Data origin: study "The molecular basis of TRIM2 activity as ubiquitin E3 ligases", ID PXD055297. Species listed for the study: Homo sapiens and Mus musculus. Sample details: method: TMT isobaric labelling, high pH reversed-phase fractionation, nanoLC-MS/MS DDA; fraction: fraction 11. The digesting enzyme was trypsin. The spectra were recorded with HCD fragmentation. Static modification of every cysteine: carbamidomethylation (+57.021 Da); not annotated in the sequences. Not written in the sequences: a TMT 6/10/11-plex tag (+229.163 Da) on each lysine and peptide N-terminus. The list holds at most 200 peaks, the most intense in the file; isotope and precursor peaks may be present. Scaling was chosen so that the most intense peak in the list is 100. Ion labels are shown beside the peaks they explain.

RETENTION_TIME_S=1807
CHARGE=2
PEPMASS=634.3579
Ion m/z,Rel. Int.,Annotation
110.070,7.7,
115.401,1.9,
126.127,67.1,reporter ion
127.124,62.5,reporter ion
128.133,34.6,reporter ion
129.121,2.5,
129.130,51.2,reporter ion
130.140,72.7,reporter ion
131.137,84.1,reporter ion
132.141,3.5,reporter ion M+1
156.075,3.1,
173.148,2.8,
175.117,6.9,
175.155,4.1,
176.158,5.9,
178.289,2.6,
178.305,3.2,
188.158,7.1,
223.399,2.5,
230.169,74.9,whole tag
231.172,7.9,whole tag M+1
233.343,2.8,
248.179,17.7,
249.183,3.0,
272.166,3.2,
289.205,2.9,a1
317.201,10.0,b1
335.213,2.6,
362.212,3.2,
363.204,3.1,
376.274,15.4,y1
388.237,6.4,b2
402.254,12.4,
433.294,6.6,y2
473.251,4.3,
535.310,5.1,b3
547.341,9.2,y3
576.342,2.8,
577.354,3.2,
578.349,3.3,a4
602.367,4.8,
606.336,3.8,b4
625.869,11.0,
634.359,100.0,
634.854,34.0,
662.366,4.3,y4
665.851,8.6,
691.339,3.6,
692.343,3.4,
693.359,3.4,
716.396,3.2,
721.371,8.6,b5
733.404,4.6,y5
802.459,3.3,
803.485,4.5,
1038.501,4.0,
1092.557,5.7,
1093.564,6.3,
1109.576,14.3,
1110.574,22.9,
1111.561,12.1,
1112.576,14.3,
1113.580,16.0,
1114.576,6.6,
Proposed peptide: SAFADNGK - very strong
Formula: C50[13C]8H92N12[15N]2O17; Bonds covered: 7 of 7; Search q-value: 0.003; Termini: one end was not made by the enzyme